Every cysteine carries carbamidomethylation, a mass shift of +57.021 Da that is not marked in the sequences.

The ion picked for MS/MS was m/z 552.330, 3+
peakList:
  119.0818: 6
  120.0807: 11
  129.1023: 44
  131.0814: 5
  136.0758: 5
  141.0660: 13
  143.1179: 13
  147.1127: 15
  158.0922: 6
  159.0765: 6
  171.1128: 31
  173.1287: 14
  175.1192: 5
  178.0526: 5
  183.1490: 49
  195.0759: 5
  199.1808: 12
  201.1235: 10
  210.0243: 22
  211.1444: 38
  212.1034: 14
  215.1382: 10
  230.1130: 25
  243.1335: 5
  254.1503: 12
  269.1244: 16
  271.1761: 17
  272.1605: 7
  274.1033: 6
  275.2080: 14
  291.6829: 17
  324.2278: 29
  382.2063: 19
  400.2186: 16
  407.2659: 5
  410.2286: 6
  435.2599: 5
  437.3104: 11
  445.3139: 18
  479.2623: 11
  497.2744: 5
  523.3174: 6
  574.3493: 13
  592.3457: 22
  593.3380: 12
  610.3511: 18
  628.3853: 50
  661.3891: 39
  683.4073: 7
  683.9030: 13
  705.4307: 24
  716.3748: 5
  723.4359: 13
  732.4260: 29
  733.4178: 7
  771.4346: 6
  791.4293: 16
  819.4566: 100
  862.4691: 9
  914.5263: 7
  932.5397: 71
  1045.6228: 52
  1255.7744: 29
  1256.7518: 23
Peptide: LGTQPIILSASEGLKK [high, 99%]
PTMs: none
Chemical formula: C74H131N19O23
Intensity explained: 80%
Bonds covered: 13 of 15
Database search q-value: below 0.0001
Taxon: Amycolatopsis mediterranei
Peak identities: 129.1023 y1-H2O, 131.0814 internal-GT-CO, 141.0660 internal-GT-H2O, 143.1179 a2, 147.1127 y1, 159.0765 internal-GT, 171.1128 b2, 173.1287 internal-LS-CO, 183.1490 internal-PI-CO, 201.1235 internal-LS, 211.1444 internal-PI, 212.1034 internal-TQ-H2O, 230.1130 internal-TQ, 254.1503 b3-H2O, 272.1605 b3, 274.1033 internal-SEG, 275.2080 y2, 324.2278 internal-PII, 382.2063 b4-H2O, 400.2186 b4, 410.2286 y8++, 437.3104 internal-PIIL, 445.3139 y4, 479.2623 b5-H2O, 497.2744 b5, 523.3174 y10++, 574.3493 y5, 592.3457 b6-H2O, 610.3511 b6, 628.3853 y12++, 661.3891 y6, 683.4073 y13-H2O++, 683.9030 y13-NH3++, 705.4307 b7-H2O, 723.4359 b7, 732.4260 y7, 819.4566 y8, 914.5263 y9-H2O, 932.5397 y9, 1045.6228 y10, 1255.7744 y12

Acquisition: The material is from Amycolatopsis mediterranei S699. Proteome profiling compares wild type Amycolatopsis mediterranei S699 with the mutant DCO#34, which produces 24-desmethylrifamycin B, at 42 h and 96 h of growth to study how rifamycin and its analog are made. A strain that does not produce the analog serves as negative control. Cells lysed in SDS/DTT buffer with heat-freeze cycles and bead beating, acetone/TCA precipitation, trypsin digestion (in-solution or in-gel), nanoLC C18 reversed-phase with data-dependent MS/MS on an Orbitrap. Experimental condition: material: cells. For digestion, trypsin was used. Source instrument: Q Exactive.